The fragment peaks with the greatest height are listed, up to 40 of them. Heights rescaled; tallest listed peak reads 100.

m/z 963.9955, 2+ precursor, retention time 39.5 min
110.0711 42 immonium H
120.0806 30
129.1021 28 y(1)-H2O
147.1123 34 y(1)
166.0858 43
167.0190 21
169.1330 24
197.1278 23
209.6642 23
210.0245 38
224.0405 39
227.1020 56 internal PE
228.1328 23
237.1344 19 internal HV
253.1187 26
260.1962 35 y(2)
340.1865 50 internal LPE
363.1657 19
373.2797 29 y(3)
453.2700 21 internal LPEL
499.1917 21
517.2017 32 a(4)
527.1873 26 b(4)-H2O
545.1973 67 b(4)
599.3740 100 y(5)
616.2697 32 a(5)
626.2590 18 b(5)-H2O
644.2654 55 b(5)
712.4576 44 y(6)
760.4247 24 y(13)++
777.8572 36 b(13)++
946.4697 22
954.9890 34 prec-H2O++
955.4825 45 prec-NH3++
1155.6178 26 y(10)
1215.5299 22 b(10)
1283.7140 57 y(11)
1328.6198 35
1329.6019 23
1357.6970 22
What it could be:
1. EYDHVKDVNDLPELLK - 99%
Modified residues: none
Error: +1.6 ppm
Cleavages seen: 9 of 15
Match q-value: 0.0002
Observed mass: 1925.976 Da
Order not fixed by the main ion series: E1-D3, D7-D10, P12-E13

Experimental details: The peptides result from digestion with trypsin. The spectra were recorded on Q Exactive HF.